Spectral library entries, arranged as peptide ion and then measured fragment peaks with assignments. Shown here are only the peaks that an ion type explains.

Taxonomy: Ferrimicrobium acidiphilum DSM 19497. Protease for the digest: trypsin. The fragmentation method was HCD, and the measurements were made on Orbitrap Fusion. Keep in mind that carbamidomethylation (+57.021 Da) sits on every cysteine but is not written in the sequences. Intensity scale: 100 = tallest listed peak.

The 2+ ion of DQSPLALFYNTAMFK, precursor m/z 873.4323
147.113,5 (y_1)
183.149,21 (int(PL-CO))
211.145,18 (int(PL))
216.099,6 (a_2)
226.081,5 (b_2-H2O)
227.066,10 (b_2-NH3)
244.093,46 (b_2)
280.167,9 (int(SPL-H2O))
282.182,24 (int(PLA))
294.182,11 (y_2)
298.177,6 (int(SPL))
313.116,6 (b_3-H2O)
331.125,18 (b_3)
369.215,12 (int(SPLA))
395.265,10 (int(PLAL))
425.224,12 (y_3)
496.262,10 (y_4)
594.284,4 (b_6-H2O)
595.279,4 (b_6-NH3)
597.302,15 (y_5)
612.300,9 (b_6)
705.395,5 (int(PLALFY))
708.377,26 (y_12²⁺)
711.351,22 (y_6)
725.382,7 (b_7)
742.893,6 (y_13-H2O²⁺)
751.893,6 (y_13²⁺)
856.405,4 (y_7-H2O)
1021.485,100 (y_8)
1134.569,84 (y_9)
1205.605,82 (y_10)
1318.686,21 (y_11)
1415.743,80 (y_12)
1502.776,31 (y_13)
Posterior probability: 99%